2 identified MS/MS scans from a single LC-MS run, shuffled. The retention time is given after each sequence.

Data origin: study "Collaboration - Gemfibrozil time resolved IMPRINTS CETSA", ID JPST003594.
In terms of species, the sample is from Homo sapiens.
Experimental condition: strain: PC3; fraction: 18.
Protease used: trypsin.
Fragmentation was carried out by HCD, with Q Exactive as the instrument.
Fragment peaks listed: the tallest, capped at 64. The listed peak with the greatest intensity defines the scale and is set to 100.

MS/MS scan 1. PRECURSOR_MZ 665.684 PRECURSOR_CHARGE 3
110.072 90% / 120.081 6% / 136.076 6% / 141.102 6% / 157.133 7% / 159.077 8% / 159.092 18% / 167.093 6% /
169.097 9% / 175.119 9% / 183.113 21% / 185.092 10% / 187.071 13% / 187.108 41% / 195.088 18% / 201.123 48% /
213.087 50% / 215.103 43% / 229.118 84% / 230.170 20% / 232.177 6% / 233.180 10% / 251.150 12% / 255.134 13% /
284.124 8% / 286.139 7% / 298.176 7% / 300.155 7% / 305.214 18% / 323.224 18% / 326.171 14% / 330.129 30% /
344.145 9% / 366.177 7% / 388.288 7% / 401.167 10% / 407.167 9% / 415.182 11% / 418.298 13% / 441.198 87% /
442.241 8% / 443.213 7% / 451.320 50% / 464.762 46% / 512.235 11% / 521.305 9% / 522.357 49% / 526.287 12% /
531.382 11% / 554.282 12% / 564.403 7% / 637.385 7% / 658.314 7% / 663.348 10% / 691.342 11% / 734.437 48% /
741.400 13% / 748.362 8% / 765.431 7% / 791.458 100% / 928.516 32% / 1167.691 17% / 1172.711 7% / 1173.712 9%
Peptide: IDVDAPDIDIHGPDAK[TMTpro] (99%)
Fragment matches: y5 at 791.458; H immonium at 110.072; internal PDID at 441.198; b2 at 229.118; y1 at 451.320; internal PD at 213.087; y2 at 522.357; a2 at 201.123; y4 at 734.437; y6 2+ at 464.762; internal DV at 215.103; internal DV-CO at 187.108; y6 at 928.516; internal DVD at 330.129; internal HG at 195.088; intact tag at 305.214; internal PDI at 326.171; internal DA at 187.071; y11 2+ at 741.400; internal IH at 251.150; internal PDIDI at 554.282; internal PDIDIH at 691.342; internal DVDA at 401.167; internal PD-CO at 185.092; internal HGPD at 407.167; y7 2+ at 521.305; internal DID at 344.145; internal AP at 169.097; internal DA-CO at 159.077; internal DAP at 284.124; b4 at 443.213; y3 at 637.385; internal VDA at 286.139; internal DIH at 366.177; internal HG-CO at 167.093; internal AP-CO at 141.102
RT: 48.9 min

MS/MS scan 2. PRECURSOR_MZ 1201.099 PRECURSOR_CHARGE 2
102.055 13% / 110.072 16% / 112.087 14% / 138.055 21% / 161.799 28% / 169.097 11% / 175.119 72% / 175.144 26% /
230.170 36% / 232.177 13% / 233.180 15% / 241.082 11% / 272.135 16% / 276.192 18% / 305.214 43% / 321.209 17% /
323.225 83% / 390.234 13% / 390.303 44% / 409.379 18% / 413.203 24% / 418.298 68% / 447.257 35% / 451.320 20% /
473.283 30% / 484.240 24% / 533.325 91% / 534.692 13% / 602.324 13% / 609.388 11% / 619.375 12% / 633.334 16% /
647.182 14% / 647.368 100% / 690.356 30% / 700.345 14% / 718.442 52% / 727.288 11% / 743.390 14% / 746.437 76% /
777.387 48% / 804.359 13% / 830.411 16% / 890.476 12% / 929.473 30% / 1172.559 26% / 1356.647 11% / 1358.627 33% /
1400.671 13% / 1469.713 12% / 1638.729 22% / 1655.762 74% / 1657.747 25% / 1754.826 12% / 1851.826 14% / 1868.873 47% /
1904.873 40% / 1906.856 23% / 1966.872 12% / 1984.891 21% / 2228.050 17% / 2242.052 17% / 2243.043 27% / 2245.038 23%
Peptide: [TMTpro]-IN[Deamidated]NVPAEGENEVNNELANR (99%)
Fragment matches: b3 at 647.368; b2 at 533.325; b4 at 746.437; y15 at 1655.762; y1 at 175.119; b1 at 418.298; a4 at 718.442; y17 at 1868.873; a1 at 390.303; intact tag at 305.214; y12 at 1358.627; y4 at 473.283; y8 at 929.473; y10 at 1172.559; y15-NH3 at 1638.729; y2-NH3 at 272.135; y7 at 830.411; R-NH3 immonium at 112.087; E immonium at 102.055; y5 at 602.324; y16 at 1754.826; a3 at 619.375; y18-NH3 at 1966.872; internal PA at 169.097
RT: 49.7 min